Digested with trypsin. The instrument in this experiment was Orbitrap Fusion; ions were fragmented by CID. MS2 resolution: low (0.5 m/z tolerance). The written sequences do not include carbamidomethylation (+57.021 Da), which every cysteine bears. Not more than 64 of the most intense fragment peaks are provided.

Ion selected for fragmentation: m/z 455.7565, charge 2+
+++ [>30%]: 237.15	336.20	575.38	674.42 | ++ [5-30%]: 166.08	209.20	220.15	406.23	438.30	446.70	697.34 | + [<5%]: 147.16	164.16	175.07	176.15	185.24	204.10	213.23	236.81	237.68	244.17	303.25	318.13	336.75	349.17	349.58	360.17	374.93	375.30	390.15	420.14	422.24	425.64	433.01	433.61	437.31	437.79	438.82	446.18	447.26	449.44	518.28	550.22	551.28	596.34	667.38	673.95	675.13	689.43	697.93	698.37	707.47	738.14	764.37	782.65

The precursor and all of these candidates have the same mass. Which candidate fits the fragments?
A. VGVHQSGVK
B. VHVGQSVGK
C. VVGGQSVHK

Candidate B. b and y ions that find a matching peak: 6 for A, 12 for B and 3 for C.

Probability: 99%
Ions assigned:
- y2, 204.10
- a2, 209.20
- b2-NH3, 220.15
- b2, 237.15
- b3, 336.20
- y8++, 406.23
- prec-H2O++, 446.70
- y6, 575.38
- y7, 674.42
- b7-H2O, 689.43
- b7, 707.47
- b8, 764.37